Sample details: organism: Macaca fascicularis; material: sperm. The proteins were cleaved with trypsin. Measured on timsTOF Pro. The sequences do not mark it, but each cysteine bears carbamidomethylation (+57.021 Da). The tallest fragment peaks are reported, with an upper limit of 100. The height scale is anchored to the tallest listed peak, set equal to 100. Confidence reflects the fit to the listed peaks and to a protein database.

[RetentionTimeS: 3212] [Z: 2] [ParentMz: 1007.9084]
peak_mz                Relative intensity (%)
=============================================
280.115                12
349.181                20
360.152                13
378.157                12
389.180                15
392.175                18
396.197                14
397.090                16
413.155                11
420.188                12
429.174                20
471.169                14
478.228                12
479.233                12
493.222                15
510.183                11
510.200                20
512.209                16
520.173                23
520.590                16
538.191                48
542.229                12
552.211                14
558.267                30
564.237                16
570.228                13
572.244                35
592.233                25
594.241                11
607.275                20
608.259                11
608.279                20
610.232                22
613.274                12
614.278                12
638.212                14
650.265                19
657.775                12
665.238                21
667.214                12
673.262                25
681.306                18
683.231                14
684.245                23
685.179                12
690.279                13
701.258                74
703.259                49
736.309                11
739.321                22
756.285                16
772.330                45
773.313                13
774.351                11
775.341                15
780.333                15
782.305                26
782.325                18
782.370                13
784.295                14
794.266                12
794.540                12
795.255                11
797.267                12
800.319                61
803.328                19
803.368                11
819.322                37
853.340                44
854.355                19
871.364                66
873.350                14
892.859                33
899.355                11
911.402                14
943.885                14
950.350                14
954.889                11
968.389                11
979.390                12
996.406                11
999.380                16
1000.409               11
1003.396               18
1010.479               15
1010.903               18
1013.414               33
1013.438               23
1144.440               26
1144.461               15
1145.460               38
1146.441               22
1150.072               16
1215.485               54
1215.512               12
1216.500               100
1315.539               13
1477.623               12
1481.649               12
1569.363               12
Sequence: ETFCYVAMNYEEEMAK
Confidence: near certain, 99%
Formula: C87H127N19O30S3
Calculated mass: 2013.8158 Da
Precursor mass error: -6.7 ppm
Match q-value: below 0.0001
Observed mass: 2013.802 Da
Residues whose order the peaks leave open: E1-T2, N9-Y10, M14-K16
Peak annotations: 349.18: y3, 360.15: b3-18, 378.16: b3, 471.17: internal-FCY, 478.23: y4, 510.20: a4, 520.17: b4-18, 538.19: b4, 607.28: y5, 608.26: y10(2+), 657.78: y11(2+), 673.26: a5, 701.26: b5, 736.31: y6, 739.32: y12(2+), 772.33: a6, 782.33: b6-18, 800.32: b6, 819.32: y13(2+), 853.34: b7-18, 871.36: b7, 892.86: y14(2+), 996.41: y8-17, 999.38: precursor-17(2+), 1013.41: y8, 1144.46: y9, 1215.51: y10, 1477.62: y12